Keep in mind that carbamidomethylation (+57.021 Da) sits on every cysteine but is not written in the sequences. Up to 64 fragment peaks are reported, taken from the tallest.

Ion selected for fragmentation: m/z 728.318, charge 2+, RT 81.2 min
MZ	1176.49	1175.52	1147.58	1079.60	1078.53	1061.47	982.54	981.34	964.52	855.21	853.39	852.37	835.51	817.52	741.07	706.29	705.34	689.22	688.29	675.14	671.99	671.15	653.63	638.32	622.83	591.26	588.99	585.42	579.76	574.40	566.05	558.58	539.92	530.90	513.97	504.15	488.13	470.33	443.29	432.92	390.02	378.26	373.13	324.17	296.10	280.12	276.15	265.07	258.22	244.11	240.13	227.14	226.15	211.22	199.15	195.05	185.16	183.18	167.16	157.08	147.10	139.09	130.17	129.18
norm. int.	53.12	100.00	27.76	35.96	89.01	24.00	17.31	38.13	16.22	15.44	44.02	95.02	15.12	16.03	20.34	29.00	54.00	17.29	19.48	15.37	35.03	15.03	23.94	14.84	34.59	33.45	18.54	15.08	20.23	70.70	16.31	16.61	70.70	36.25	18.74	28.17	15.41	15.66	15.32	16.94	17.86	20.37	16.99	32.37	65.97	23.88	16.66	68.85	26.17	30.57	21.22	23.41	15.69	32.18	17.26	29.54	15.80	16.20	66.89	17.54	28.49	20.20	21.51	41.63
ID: IPS[Phospho]PEFNSNNEK [99%]
Mods: phosphorylation on S3
Chemical formula: C59H91N16O25P
Theoretical neutral mass: 1454.6079 Da
Intensity explained: 49%
Cleavages seen: 10 of 11
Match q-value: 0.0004
Neutral mass: 1454.621 Da
Order not fixed by the main ion series: none
Fragment assignments: y1+ at 147.10, y2+ at 276.15, y4+ at 504.15, y5+ at 591.26, y6+ at 705.34, y7+ at 852.37, y8+ at 981.34, y9+ at 1078.53, y9++ at 539.92, y11++ at 671.99, b2+ at 211.22, b3+ at 378.26, y1-H2O+ at 129.18, y2-H2O+ at 258.22, y3-NH3+ at 373.13, y6-NH3+ at 688.29, y9-NH3+ at 1061.47, y10-H3PO4+ at 1147.58, y10-H3PO4++ at 574.40, y11-H3PO4++ at 622.83, b3-H3PO4+ at 280.12, a2+ at 183.18, y6+ isotope at 706.29, y7+ isotope at 853.39, y8+ isotope at 982.54, y9+ isotope at 1079.60

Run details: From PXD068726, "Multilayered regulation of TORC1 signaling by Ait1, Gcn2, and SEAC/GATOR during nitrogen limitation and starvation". Species sampled: Saccharomyces cerevisiae. Proteolytic enzyme: trypsin. Instrument = Orbitrap Fusion Lumos. Expect fragment mass errors of up to 0.5 m/z.